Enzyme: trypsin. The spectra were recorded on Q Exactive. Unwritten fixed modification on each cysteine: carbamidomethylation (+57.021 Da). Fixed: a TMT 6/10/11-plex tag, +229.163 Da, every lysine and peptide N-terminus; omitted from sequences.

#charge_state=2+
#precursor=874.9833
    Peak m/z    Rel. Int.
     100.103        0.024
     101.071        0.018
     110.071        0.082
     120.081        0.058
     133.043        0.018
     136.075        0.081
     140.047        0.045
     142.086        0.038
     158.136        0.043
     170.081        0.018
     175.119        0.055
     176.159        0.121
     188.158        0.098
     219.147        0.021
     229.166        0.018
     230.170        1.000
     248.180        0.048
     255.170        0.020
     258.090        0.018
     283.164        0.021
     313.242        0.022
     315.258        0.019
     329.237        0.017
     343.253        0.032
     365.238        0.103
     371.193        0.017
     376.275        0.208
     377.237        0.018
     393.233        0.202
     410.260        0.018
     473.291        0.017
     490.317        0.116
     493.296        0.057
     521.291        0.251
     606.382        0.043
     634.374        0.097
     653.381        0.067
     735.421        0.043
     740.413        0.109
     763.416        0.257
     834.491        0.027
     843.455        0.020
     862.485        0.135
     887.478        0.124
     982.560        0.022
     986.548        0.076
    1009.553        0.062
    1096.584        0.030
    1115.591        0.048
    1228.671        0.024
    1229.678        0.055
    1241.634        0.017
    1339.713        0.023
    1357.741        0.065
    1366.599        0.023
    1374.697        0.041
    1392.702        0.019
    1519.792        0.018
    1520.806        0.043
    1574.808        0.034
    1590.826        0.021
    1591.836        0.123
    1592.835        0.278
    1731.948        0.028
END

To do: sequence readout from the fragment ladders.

Converting the precursor at m/z 874.9833 (2+) to neutral mass gives 1747.952 Da.

Beginning at water plus a proton (19.018), read the y ions from the C-terminus:
y1 376.275: +357.257 = K(+229.16)
y2 490.317: +114.042 = N
y3 653.381: +163.064 = Y
y4 740.413: +87.032 = S
y5 887.478: +147.065 = F
y6 986.548: +99.070 = V
y7 1115.591: +129.043 = E
y8 1228.671: +113.080 = L/I
Last y -> MH+ (whole peptide): 520.29 = a gap that could be Q + Y, after taking off the terminal +229.16

We read the b series from the N-terminus, starting from a proton (1.007):
b1 393.233: +392.226 = Y with the terminal +229.16
b2 521.291: +128.058 = Q
b3 634.374: +113.083 = L/I
b4 763.416: +129.042 = E
b5 862.485: +99.069 = V
b6 1009.553: +147.068 = F
b7 1096.584: +87.031 = S
Between the last b ion and the whole peptide (MH+ - H2O): 634.36 = an unresolved gap

The matching peptide is YQLEVFSYNK; 1747.955 Da is its calculated mass. Telling L from I takes more than these masses.

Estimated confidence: 0.99
Identified fragments:
101.071: Q immonium
120.081: F immonium
136.075: Y immonium
230.170: cleaved tag
365.238: a1
371.193: int QLE
376.275: y1
393.233: b1
473.291: y2-NH3
490.317: y2
493.296: a2
521.291: b2
606.382: a3
634.374: b3
653.381: y3
735.421: a4
740.413: y4
763.416: b4
834.491: a5
862.485: b5
887.478: y5
986.548: y6
1009.553: b6
1096.584: b7
1115.591: y7
1228.671: y8
1241.634: b8-H2O
1339.713: y9-NH3